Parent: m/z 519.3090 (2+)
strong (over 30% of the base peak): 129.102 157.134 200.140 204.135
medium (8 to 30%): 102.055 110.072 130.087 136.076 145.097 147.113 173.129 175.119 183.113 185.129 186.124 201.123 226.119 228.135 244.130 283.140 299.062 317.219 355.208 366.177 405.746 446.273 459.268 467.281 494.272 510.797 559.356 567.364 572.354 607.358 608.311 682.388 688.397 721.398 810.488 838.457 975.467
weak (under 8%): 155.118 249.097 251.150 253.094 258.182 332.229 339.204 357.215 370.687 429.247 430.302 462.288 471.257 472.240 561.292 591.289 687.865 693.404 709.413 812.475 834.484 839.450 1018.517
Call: NLKDHILGK
Assignment confidence: near certain, 99%
PTMs: none
Molecular formula: C46H80N14O13
Bonds covered: 8 of 8
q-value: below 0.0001
Protein match: Chloride intracellular channel (DPMN_043868, A0A9D4D3I0)
Location: 131-139
Order not shown by the fragments: none
Annotation:
m/z 147.113: y1
m/z 204.135: y2
m/z 317.219: y3
m/z 430.302: y4
m/z 567.364: y5
m/z 682.388: y6
m/z 810.488: y7
m/z 405.746: y7^2
m/z 462.288: y8^2
m/z 228.135: b2
m/z 471.257: b4
m/z 608.311: b5
m/z 721.398: b6
m/z 834.484: b7
m/z 129.102: y1-H2O
m/z 130.087: y1-NH3
m/z 186.124: y2-H2O
m/z 339.204: b3-NH3
m/z 591.289: b5-NH3
m/z 200.140: a2
m/z 693.404: a6
m/z 510.797: p-NH3^2
m/z 357.215: LKD internal
m/z 366.177: DHI internal
m/z 494.272: LKDH internal
m/z 110.072: Imm-H
Likely also present: AIDKLDNTEINGKK, charge 3, m/z 520.28; its peaks: b2 185.129, y3 332.229, y4 446.273, y5 559.356, y6 688.397, y9 1018.517

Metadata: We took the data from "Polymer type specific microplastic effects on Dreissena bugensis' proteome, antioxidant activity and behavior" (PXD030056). The biological material was derived from Dreissena rostriformis bugensis. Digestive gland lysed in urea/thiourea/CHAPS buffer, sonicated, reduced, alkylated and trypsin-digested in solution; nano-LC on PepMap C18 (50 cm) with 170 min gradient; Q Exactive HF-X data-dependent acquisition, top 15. Recorded for this sample: material: digestive gland. The enzyme used for digestion was trypsin. The instrument was Q Exactive HF-X.